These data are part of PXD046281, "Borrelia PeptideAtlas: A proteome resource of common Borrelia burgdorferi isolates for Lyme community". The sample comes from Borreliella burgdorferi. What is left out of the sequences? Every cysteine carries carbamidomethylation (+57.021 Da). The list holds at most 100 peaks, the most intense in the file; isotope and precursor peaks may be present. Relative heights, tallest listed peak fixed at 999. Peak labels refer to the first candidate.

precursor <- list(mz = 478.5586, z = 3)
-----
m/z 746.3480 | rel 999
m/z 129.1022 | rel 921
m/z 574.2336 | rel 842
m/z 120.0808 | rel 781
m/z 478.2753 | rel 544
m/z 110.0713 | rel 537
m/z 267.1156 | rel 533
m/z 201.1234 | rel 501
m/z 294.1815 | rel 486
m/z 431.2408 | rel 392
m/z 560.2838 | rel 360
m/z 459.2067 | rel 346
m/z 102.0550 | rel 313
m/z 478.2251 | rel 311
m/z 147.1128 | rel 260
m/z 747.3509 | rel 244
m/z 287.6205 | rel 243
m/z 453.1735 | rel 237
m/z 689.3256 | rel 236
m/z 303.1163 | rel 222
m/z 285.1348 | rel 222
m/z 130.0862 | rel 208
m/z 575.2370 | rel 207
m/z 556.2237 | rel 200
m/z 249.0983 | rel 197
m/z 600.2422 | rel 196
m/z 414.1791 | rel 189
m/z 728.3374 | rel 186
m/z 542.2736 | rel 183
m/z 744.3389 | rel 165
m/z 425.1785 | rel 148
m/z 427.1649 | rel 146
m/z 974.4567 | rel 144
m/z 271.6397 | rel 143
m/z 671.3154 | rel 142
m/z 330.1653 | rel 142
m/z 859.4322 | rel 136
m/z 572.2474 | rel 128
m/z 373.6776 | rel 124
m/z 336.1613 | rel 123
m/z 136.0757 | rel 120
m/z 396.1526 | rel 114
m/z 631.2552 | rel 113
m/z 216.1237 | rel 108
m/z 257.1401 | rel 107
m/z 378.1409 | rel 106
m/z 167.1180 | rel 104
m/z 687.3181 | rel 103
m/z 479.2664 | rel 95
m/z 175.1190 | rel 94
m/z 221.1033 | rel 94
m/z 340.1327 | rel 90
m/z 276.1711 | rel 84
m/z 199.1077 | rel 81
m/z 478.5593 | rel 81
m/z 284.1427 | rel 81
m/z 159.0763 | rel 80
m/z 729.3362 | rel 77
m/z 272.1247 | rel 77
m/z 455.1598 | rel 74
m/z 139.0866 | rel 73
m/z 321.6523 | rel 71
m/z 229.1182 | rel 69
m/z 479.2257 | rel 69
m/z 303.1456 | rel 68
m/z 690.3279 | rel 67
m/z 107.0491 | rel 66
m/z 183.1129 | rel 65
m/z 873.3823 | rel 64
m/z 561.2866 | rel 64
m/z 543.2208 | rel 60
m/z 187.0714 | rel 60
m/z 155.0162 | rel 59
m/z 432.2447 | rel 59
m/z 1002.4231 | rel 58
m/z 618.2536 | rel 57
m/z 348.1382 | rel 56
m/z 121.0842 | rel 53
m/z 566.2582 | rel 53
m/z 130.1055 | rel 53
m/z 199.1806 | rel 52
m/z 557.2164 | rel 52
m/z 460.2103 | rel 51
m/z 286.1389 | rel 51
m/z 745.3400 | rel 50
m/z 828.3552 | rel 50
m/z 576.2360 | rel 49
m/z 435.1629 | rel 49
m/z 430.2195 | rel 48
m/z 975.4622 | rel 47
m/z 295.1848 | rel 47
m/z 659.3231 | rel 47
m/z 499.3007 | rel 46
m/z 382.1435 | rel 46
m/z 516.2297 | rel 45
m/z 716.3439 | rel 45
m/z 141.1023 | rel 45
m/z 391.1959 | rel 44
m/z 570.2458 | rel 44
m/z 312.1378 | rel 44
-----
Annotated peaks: nothing assigned
Peptide call: no reliable match
Neutral mass: 1432.654 Da